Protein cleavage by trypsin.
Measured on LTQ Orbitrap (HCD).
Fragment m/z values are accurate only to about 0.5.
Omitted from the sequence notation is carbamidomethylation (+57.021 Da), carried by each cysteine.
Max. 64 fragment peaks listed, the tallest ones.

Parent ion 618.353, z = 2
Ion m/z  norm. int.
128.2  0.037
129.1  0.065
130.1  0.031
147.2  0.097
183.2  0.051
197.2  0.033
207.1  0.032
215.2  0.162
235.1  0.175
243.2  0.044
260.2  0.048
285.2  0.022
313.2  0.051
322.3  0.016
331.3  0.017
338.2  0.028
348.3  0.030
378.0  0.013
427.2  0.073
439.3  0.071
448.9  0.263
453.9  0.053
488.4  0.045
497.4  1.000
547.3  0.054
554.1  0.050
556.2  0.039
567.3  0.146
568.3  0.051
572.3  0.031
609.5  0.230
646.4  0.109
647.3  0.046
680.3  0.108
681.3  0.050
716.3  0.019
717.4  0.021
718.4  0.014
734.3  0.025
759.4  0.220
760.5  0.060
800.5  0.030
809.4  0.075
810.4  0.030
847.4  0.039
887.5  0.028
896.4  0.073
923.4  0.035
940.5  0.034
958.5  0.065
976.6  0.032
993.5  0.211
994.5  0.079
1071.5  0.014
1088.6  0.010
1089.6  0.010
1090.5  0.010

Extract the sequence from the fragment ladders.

Taking the precursor at m/z 618.353 with its charge of 2+, we get a neutral mass of 1234.691 Da.

y series, read from the C-terminus, starting from water plus a proton (19.018):
y1 147.2: +128.2 = K/Q
y2 260.2: +113.0 = L/I
y3 331.3: +71.1 = A
y5 547.3: +216.0 = a gap (could be D + T, or E + S, in either order)
y6 646.4: +99.1 = V
y7 759.4: +113.0 = L/I
y8 896.4: +137.0 = H
y9 993.5: +97.1 = P
What is left from the last y ion to MH+: 242.2 = a gap (could be E + L/I, or K/Q + N, in either order)

Partial sequence: <242.2>PHLV<216.0>AL(K/Q). L is written for L/I.

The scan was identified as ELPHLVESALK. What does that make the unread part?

242.2 = EL (calculated 242.127)
216.0 = ES (calculated 216.075)
Total: 1234.692 Da calculated, 1234.691 Da from the precursor.

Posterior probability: 99%
Labelled peaks: 147.2 -> y1 +K, 260.2 -> y2 +L, 331.3 -> y3 +A, 547.3 -> y5 +ES, 646.4 -> y6 +V, 759.4 -> y7 +L, 896.4 -> y8 +H, 448.9 -> y8²⁺, 993.5 -> y9 +P, 497.4 -> y9²⁺, 554.1 -> y10²⁺ +L, 129.1 -> y1-H2O, 313.2 -> y3-H2O, 1088.6 -> y10-H2O, 572.3 -> b5-H2O, 800.5 -> b7-H2O, 887.5 -> b8-H2O, 958.5 -> b9-H2O, 1071.5 -> b10-H2O, 215.2 -> a2, 609.5 -> precursor-H2O²⁺, 647.3 -> y6 13C, 760.5 -> y7 13C, 994.5 -> y9 13C